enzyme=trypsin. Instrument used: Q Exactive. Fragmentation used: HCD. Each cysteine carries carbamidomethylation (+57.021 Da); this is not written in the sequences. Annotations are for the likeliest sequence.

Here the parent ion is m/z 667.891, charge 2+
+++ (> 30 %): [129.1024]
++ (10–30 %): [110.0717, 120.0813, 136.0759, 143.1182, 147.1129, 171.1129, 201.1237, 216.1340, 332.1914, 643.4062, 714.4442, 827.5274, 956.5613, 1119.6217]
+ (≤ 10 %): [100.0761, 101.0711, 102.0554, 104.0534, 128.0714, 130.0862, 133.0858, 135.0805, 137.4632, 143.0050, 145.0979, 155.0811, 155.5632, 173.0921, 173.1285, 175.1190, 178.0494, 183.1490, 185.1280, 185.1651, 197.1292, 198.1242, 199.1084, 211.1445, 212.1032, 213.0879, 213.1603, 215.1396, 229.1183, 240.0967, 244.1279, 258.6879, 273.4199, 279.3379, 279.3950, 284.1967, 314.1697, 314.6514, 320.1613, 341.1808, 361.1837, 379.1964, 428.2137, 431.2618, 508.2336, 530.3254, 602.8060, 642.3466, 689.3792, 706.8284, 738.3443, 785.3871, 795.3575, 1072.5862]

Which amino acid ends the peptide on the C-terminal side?
K, lysine.

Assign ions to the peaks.
| m/z | ion |
|---|---|
| 147.1129 | y1 |
| 332.1914 | y3 |
| 431.2618 | y4 |
| 530.3254 | y5 |
| 643.4062 | y6 |
| 714.4442 | y7 |
| 827.5274 | y8 |
| 956.5613 | y9 |
| 1119.6217 | y10 |
| 216.1340 | b2 |
| 379.1964 | b3 |
| 508.2336 | b4 |
| 129.1024 | y1-H2O |
| 130.0862 | y1-NH3 |
| 201.1237 | y2-NH3 |
| 198.1242 | b2-H2O |
| 199.1084 | b2-NH3 |
| 361.1837 | b3-H2O |
| 284.1967 | int. ALV |
| 314.1697 | int. ELA |
| 102.0554 | imm. E |
| 136.0759 | imm. Y |

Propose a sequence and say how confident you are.
* SKYELALVVNAK, 0.99

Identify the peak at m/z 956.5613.
Peak at m/z 956.5613, assigned y9: the last 9 residues (ELALVVNAK), charge 1+.

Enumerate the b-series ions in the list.
b2, b3 and b4.